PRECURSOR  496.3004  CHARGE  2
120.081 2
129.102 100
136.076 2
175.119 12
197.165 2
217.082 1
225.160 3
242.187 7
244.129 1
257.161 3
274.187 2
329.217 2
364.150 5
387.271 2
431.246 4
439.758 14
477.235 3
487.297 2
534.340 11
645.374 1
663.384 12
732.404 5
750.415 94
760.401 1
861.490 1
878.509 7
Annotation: 175.119 -> y1 | 274.187 -> y2 | 387.271 -> y3 | 534.340 -> y4 | 663.384 -> y5 | 750.415 -> y6 | 878.509 -> y7 | 439.758 -> y7++ | 242.187 -> b2 | 329.217 -> b3 | 257.161 -> y2-NH3 | 645.374 -> y5-H2O | 732.404 -> y6-H2O | 861.490 -> y7-NH3 | 431.246 -> y7-NH3++ | 225.160 -> b2-NH3 | 487.297 -> precursor-H2O++ | 217.082 -> internal SE | 364.150 -> internal SEF | 477.235 -> internal SEFL | 120.081 -> F immonium
Candidates, best first:
  LKSEFLVR [almost certain]
Error: +0.0 ppm; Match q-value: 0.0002; Residues the ladder does not order: none

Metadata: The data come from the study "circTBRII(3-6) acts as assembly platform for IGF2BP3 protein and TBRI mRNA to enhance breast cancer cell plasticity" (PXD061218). The sample under study is from Homo sapiens. Sample conditions: strain: MDA-MB-231; material: cell lysate; extract: RNA pull-down with biotinylated antisense probe, on-bead tryptic digest. Enzyme used for proteolysis: trypsin. The mass spectrometer used was Orbitrap Exploris 480, with HCD as the fragmentation method.